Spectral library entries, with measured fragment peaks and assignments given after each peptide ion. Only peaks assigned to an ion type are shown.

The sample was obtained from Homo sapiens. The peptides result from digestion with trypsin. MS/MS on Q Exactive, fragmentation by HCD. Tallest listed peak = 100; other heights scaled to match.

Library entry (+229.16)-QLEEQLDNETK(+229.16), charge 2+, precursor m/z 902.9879
m/z=230.170 | rel=100 | id=tag ion
m/z=330.235 | rel=11 | id=a1
m/z=358.229 | rel=68 | id=b1
m/z=376.276 | rel=35 | id=y1
m/z=471.312 | rel=26 | id=b2
m/z=477.323 | rel=39 | id=y2
m/z=600.355 | rel=50 | id=b3
m/z=606.367 | rel=7 | id=y3
m/z=701.403 | rel=10 | id=a4
m/z=720.409 | rel=59 | id=y4
m/z=729.397 | rel=33 | id=b4
m/z=835.437 | rel=24 | id=y5
m/z=857.458 | rel=32 | id=b5
m/z=948.516 | rel=10 | id=y6
m/z=970.531 | rel=8 | id=b6
m/z=1076.587 | rel=10 | id=y7
m/z=1085.567 | rel=48 | id=b7
m/z=1447.754 | rel=9 | id=y10
Confidence: 99%

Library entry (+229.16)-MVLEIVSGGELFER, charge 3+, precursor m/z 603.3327
m/z=120.081 | rel=8 | id=imm(F)
m/z=145.061 | rel=2 | id=int. SG
m/z=158.092 | rel=3 | id=y1-NH3
m/z=175.119 | rel=15 | id=y1
m/z=187.072 | rel=5 | id=int. GE
m/z=187.108 | rel=2 | id=int. VS
m/z=202.082 | rel=3 | id=int. SGG
m/z=226.119 | rel=1 | id=y3^2
m/z=230.171 | rel=11 | id=tag ion
m/z=243.134 | rel=2 | id=int. LE
m/z=244.093 | rel=4 | id=int. GGE
m/z=249.124 | rel=3 | id=int. FE-CO
m/z=277.119 | rel=4 | id=int. FE
m/z=287.135 | rel=4 | id=y2-NH3
m/z=304.163 | rel=4 | id=y2
m/z=331.125 | rel=3 | id=int. SGGE
m/z=333.216 | rel=4 | id=a1
m/z=357.177 | rel=1 | id=int. GGEL
m/z=361.211 | rel=16 | id=b1
m/z=432.285 | rel=6 | id=a2
m/z=434.205 | rel=6 | id=y3-NH3
m/z=451.231 | rel=8 | id=y3
m/z=460.280 | rel=29 | id=b2
m/z=545.370 | rel=3 | id=a3
m/z=547.288 | rel=1 | id=y4-NH3
m/z=564.315 | rel=15 | id=y4
m/z=573.364 | rel=31 | id=b3
m/z=674.412 | rel=11 | id=a4
m/z=693.355 | rel=2 | id=y5
m/z=702.407 | rel=100 | id=b4
m/z=750.380 | rel=10 | id=y6
m/z=787.501 | rel=4 | id=a5
m/z=807.401 | rel=23 | id=y7
m/z=815.490 | rel=24 | id=b5
m/z=876.423 | rel=2 | id=y8-H2O
m/z=877.415 | rel=1 | id=y8-NH3
m/z=894.433 | rel=39 | id=y8
m/z=914.555 | rel=3 | id=b6
m/z=993.498 | rel=7 | id=y9
Confidence: 99%

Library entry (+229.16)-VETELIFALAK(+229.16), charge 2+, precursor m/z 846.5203
m/z=120.081 | rel=8 | id=imm(F)
m/z=230.170 | rel=100 | id=tag ion
m/z=231.098 | rel=4 | id=int. ET
m/z=301.243 | rel=30 | id=a1
m/z=329.239 | rel=32 | id=b1
m/z=344.180 | rel=5 | id=int. TEL
m/z=376.276 | rel=53 | id=y1
m/z=430.285 | rel=5 | id=a2
m/z=447.313 | rel=38 | id=y2
m/z=458.281 | rel=26 | id=b2
m/z=473.224 | rel=7 | id=int. ETEL
m/z=559.330 | rel=8 | id=b3
m/z=560.396 | rel=20 | id=y3
m/z=631.434 | rel=21 | id=y4
m/z=660.376 | rel=9 | id=a4
m/z=688.370 | rel=56 | id=b4
m/z=773.460 | rel=7 | id=a5
m/z=778.500 | rel=36 | id=y5
m/z=801.457 | rel=68 | id=b5
m/z=837.518 | rel=7 | id=precursor-H2O^2
m/z=886.544 | rel=7 | id=a6
m/z=891.589 | rel=17 | id=y6
m/z=914.538 | rel=44 | id=b6
m/z=1004.667 | rel=7 | id=y7
m/z=1061.606 | rel=24 | id=b7
m/z=1132.649 | rel=30 | id=b8
m/z=1363.802 | rel=6 | id=y10
Confidence: 99%

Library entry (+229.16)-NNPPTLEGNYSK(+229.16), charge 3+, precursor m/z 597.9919
m/z=136.076 | rel=21 | id=imm(Y)
m/z=171.112 | rel=2 | id=int. PT-CO
m/z=172.071 | rel=2 | id=int. GN
m/z=199.107 | rel=1 | id=int. PT
m/z=215.139 | rel=1 | id=int. TL
m/z=230.170 | rel=47 | id=tag ion
m/z=243.133 | rel=6 | id=int. LE
m/z=278.148 | rel=2 | id=int. PPT-H2O
m/z=283.103 | rel=2 | id=int. EGN-H2O
m/z=296.160 | rel=2 | id=int. PPT
m/z=301.114 | rel=1 | id=int. EGN
m/z=316.220 | rel=2 | id=a1
m/z=344.213 | rel=19 | id=b1
m/z=376.276 | rel=58 | id=y1
m/z=430.261 | rel=14 | id=a2
m/z=441.229 | rel=5 | id=b2-NH3
m/z=445.296 | rel=2 | id=y2-H2O
m/z=458.256 | rel=100 | id=b2
m/z=463.308 | rel=66 | id=y2
m/z=555.309 | rel=12 | id=b3
m/z=626.371 | rel=20 | id=y3
m/z=725.415 | rel=6 | id=a5
m/z=735.398 | rel=21 | id=b5-H2O
m/z=740.413 | rel=9 | id=y4
m/z=753.410 | rel=26 | id=b5
m/z=780.408 | rel=11 | id=y5-NH3
m/z=797.435 | rel=13 | id=y5
m/z=838.498 | rel=2 | id=a6
m/z=866.492 | rel=8 | id=b6
m/z=909.455 | rel=7 | id=y6-NH3
m/z=926.482 | rel=2 | id=y6
m/z=995.536 | rel=2 | id=b7
m/z=1166.598 | rel=6 | id=b9
Confidence: 99%